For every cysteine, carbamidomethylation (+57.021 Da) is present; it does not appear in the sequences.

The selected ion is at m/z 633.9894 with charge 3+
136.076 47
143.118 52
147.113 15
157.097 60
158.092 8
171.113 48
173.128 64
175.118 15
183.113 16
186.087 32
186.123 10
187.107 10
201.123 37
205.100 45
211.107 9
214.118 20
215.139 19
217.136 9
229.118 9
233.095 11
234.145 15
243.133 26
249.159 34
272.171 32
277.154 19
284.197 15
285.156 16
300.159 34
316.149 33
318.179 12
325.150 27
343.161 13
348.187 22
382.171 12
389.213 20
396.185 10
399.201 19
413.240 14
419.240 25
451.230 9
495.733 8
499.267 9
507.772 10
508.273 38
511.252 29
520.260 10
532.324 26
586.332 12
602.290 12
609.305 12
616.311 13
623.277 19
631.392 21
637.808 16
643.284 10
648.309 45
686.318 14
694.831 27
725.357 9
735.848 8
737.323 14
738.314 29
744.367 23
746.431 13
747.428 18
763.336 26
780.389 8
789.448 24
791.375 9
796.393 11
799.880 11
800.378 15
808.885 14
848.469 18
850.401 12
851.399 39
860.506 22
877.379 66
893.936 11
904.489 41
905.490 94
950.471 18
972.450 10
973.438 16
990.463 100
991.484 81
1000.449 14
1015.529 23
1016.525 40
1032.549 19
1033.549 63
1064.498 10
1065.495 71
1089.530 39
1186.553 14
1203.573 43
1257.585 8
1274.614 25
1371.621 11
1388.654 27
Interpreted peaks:
| m/z | ion |
|---|---|
| 147.11 | y1 |
| 234.15 | y2 |
| 348.19 | y3 |
| 511.25 | y4 |
| 648.31 | y5 |
| 763.34 | y6 |
| 382.17 | y6^2 |
| 877.38 | y7 |
| 990.46 | y8 |
| 495.73 | y8^2 |
| 1089.53 | y9 |
| 1203.57 | y10 |
| 602.29 | y10^2 |
| 1274.61 | y11 |
| 637.81 | y11^2 |
| 1388.65 | y12 |
| 694.83 | y12^2 |
| 744.37 | y13^2 |
| 808.89 | y14^2 |
| 893.94 | y16^2 |
| 171.11 | b2 |
| 284.20 | b3 |
| 413.24 | b4 |
| 316.15 | y5-NH3^2 |
| 972.45 | y8-H2O |
| 973.44 | y8-NH3 |
| 1186.55 | y10-NH3 |
| 1257.59 | y11-NH3 |
| 1371.62 | y12-NH3 |
| 686.32 | y12-NH3^2 |
| 735.85 | y13-NH3^2 |
| 799.88 | y14-H2O^2 |
| 800.38 | y14-NH3^2 |
| 143.12 | a2 |
| 285.16 | internal VNA |
| 325.15 | internal EVN-H2O |
| 343.16 | internal EVN |
| 399.20 | internal VNAN |
| 136.08 | Imm-Y |
Suggested sequence: IGIEVNANVLNDHYNSK (99%)
Chemical formula: C82H130N24O28
Explained intensity: 40%
Protein: Major outer membrane protein OmpA (PBR_1963, D8DWD3)
Residues: 194-210
Species: Segatella baroniae
Precursor neutral mass: 1898.946 Da
Order not shown by the fragments: none
Likely co-fragmented peptide: TVDVLNGDEFR (2+, m/z 632.81): y1 175.12, b2 201.12, y3 451.23, y5 623.28, y6 737.32, y7 850.40, y9 1064.50

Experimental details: The sample is from Segatella baroniae B14. Protein extraction, SDS-PAGE, in-gel tryptic digest, STAGE tips; nano-LC (C18, 110 min gradient) on Q Exactive HF-X, label-free quantification with MaxQuant. Sample conditions: strain: B14; material: cells; medium: M2-B. Peptides were generated by digestion with trypsin. How were the ions fragmented? By HCD.